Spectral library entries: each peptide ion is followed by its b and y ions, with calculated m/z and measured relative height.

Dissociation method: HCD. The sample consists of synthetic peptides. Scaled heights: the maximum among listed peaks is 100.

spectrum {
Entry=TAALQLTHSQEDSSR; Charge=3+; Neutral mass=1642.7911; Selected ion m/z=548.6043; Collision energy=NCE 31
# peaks
736.3604[100.0] [y13++]
173.0921[57.4] [b2]
700.8419[47.4] [y12++]
644.2998[38.1] [y11++]
244.1292[35.4] [b3]
580.2706[28.1] [y10++]
808.3431[18.8] [y7]
523.7285[18.3] [y9++]
771.8790[16.8] [y14++]
349.1830[14.3] [y3]
473.2047[14.0] [y8++]
945.4020[12.5] [y8]
1046.4497[10.9] [y9]
464.2100[9.6] [y4]
1159.5338[6.5] [y10]
593.2526[6.2] [y5]
721.3111[6.0] [y6]
175.1190[5.7] [y1]
357.2133[3.5] [b4]
691.8309[3.0] [b13++]
485.2718[1.4] [b5]
262.1510[1.3] [y2]
}

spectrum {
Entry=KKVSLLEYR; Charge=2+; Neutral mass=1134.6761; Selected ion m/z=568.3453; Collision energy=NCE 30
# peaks
879.4935[100.0] [y7]
504.2979[44.9] [y8++]
780.4250[36.5] [y6]
1007.5884[32.8] [y8]
257.1972[28.1] [b2]
338.1823[16.6] [y2]
175.1190[11.2] [y1]
356.2656[8.6] [b3]
580.3090[8.5] [y4]
693.3930[5.4] [y5]
798.5084[5.1] [b7]
467.2249[3.9] [y3]
556.3817[2.8] [b5]
669.4658[1.8] [b6]
443.2976[1.5] [b4]
961.5717[1.5] [b8]
}

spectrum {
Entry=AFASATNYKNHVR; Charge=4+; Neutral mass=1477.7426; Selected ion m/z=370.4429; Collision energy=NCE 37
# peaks
525.2892[100.0] [y4]
653.3842[70.1] [y5]
175.1190[58.6] [y1]
411.2463[46.3] [y3]
816.4475[44.8] [y6]
274.1874[29.0] [y2]
219.1128[26.1] [b2]
408.7274[24.3] [y6++]
930.4904[23.0] [y7]
516.2727[16.0] [y8++]
327.1957[15.2] [y5++]
465.7488[13.2] [y7++]
1031.5381[7.9] [y8]
206.1268[5.1] [y3++]
551.7913[4.9] [y9++]
595.3073[4.5] [y10++]
263.1483[2.9] [y4++]
290.1499[1.7] [b3]
1102.5752[1.3] [y9]
603.2885[1.0] [b11++]
368.1966[1.0] [y9+++]
344.5175[0.8] [y8+++]
}

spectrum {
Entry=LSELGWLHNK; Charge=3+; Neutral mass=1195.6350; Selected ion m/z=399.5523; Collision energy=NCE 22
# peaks
542.2827[100.0] [y9++]
434.2454[25.8] [y7++]
498.7667[23.6] [y8++]
754.3995[23.4] [y6]
867.4835[12.8] [y7]
398.2146[12.7] [y3]
511.2987[11.9] [y4]
201.1234[11.6] [b2]
377.7034[9.2] [y6++]
261.1557[8.7] [y2]
697.3780[5.7] [y5]
147.1128[5.6] [y1]
330.1660[4.3] [b3]
349.1927[2.5] [y5++]
686.3508[1.4] [b6]
256.1530[1.3] [y4++]
500.2715[0.8] [b5]
199.6110[0.8] [y3++]
}

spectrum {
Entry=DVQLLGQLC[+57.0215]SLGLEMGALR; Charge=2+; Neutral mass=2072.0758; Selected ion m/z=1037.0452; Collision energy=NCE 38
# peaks
343.1612[100.0] [b3]
1504.7610[73.0] [y14]
1206.5969[45.1] [y11]
846.4502[40.0] [y8]
175.1190[39.9] [y1]
547.3021[29.8] [y5]
1319.6810[23.2] [y12]
1617.8451[22.5] [y15]
1046.5663[19.7] [y10]
959.5342[18.3] [y9]
456.2453[18.2] [b4]
215.1026[16.0] [b2]
416.2616[14.8] [y4]
676.3447[14.5] [y6]
}

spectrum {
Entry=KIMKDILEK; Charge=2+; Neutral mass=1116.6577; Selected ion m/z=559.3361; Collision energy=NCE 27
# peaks
876.4859[100.0] [y7]
989.5700[56.5] [y8]
971.5594[32.0] [b8]
147.1128[25.4] [y1]
495.2886[22.9] [y8++]
502.3235[19.3] [y4]
842.5168[18.2] [b7]
745.4454[17.1] [y6]
276.1554[15.2] [y2]
617.3505[14.4] [y5]
242.1863[13.0] [b2]
616.3487[10.8] [b5]
373.2263[6.7] [y6++]
373.2268[6.7] [b3]
501.3217[6.3] [b4]
389.2395[5.2] [y3]
729.4327[5.1] [b6]
438.7466[3.9] [y7++]
486.2834[3.4] [b8++]
}

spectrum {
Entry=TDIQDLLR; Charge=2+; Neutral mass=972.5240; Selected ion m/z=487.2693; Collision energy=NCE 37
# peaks
644.3726[100.0] [y5]
757.4567[55.2] [y6]
516.3140[52.7] [y4]
217.0819[46.9] [b2]
401.2871[42.9] [y3]
175.1190[42.2] [y1]
872.4836[23.0] [y7]
288.2030[11.7] [y2]
330.1660[3.8] [b3]
}

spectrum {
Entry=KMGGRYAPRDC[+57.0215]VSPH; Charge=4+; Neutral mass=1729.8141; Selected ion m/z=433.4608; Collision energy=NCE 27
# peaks
534.9136[100.0] [y14+++]
491.2335[32.1] [y13+++]
156.0768[9.1] [y1]
493.5712[5.5] [b13+++]
253.1295[3.7] [y2]
484.2244[2.7] [y8++]
739.8532[2.4] [b13++]
601.2746[2.2] [y10++]
525.9221[1.4] [b14+++]
340.1616[1.2] [y3]
599.2606[1.0] [y5]
464.5605[0.9] [b12+++]
378.1942[0.8] [b10+++]
566.7877[0.8] [b10++]
519.7429[0.7] [y9++]
431.5378[0.7] [b11+++]
453.2192[0.6] [y11+++]
382.6972[0.5] [b7++]
}

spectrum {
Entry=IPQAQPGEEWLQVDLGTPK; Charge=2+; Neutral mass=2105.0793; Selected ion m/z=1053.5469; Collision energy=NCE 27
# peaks
1568.7955[100.0] [y14]
538.2984[96.6] [b5]
997.0049[49.9] [y18++]
244.1656[29.2] [y2]
410.2398[24.3] [b4]
339.2027[13.0] [b3]
515.3188[12.7] [y5]
784.9014[12.1] [y14++]
630.3457[11.3] [y6]
857.4727[9.2] [y8]
1767.8912[8.8] [y16]
1156.6361[7.7] [y10]
1285.6787[6.7] [y11]
402.2347[6.6] [y4]
970.5568[6.5] [y9]
821.4152[6.0] [b8]
211.1441[5.9] [b2]
729.4141[5.7] [y7]
1696.8541[5.6] [y15]
1591.7751[5.4] [b14]
345.2133[4.8] [y3]
950.4578[4.4] [b9]
948.4785[4.2] [y17++]
1249.6212[4.1] [b11]
1471.7427[3.8] [y13]
1136.5371[3.6] [b10]
1476.7482[3.3] [b13]
1377.6797[2.7] [b12]
692.3726[2.7] [b7]
1862.9283[2.4] [b17]
635.3511[2.2] [b6]
147.1128[2.2] [y1]
1414.7213[1.8] [y12]
1704.8591[1.7] [b15]
}

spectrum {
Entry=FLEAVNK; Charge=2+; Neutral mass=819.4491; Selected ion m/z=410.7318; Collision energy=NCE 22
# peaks
560.3038[100.0] [y5]
560.3079[100.0] [b5]
261.1557[37.0] [y2]
261.1598[37.0] [b2]
673.3879[20.6] [y6]
431.2613[13.8] [y4]
360.2242[3.8] [y3]
390.2024[3.5] [b3]
337.1976[2.6] [y6++]
461.2395[1.5] [b4]
147.1128[1.4] [y1]
}

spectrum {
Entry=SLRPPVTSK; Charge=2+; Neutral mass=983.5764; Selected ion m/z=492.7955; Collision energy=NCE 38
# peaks
357.2245[100.0] [b3]
650.3984[69.2] [b6]
147.1128[60.4] [y1]
234.1448[59.7] [y2]
628.3665[31.2] [y6]
751.4461[31.0] [b7]
454.2773[28.9] [b4]
335.1925[25.8] [y3]
227.6423[15.6] [b4++]
276.1686[14.8] [b5++]
838.4781[13.8] [b8]
201.1234[10.7] [b2]
784.4676[9.6] [y7]
531.3137[6.9] [y5]
551.3300[4.3] [b5]
376.2267[3.9] [b7++]
325.7029[3.9] [b6++]
434.2609[1.7] [y4]
897.5516[1.7] [y8]
449.2794[1.4] [y8++]
}

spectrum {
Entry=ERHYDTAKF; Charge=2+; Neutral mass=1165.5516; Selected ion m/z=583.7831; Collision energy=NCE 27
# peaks
873.3849[100.0] [b7]
501.2436[95.0] [b8++]
701.3002[42.3] [b5]
466.2660[30.8] [y4]
294.1812[29.9] [y2]
802.3478[18.5] [b6]
437.1961[18.2] [b7++]
519.2618[15.1] [y8++]
401.6776[12.3] [b6++]
}